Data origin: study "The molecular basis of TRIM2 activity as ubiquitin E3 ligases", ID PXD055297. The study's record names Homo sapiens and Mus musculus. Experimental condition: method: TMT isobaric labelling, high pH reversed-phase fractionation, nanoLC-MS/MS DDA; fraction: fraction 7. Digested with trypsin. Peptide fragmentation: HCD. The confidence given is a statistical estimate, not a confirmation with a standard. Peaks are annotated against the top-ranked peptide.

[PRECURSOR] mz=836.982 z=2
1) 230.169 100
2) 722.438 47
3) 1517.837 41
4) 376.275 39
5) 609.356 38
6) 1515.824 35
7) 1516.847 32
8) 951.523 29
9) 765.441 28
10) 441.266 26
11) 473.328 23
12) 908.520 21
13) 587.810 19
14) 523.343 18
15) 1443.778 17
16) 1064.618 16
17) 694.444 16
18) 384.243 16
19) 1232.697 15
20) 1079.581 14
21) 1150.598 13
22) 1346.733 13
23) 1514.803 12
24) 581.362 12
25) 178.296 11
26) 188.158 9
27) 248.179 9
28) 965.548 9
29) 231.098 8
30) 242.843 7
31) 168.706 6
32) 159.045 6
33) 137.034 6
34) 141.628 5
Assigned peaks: 376.275 (y1 +K(tmt)), 523.343 (y2 +F), 765.441 (y5 +GNA), 951.523 (y6 +W), 1232.697 (y9 +PAL), 1346.733 (y11 +GG), 384.243 (b2 +(tmt)-PG), 441.266 (b3 +G), 609.356 (b5 +PA), 722.438 (b6 +L), 908.520 (b7 +W), 965.548 (b8 +G), 1079.581 (b9 +N), 581.362 (a5), 694.444 (a6), 230.169 (cleaved tag)
Hits:
* (tmt)-PGGPALWGNAFK(tmt) (99%)
PTMs: a TMT 6/10/11-plex tag on the N-terminus and a TMT 6/10/11-plex tag on K12
Calculated monoisotopic mass: 1671.9503 Da
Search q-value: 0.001
Species: Mus musculus
Residues the ladder does not order: P4-A5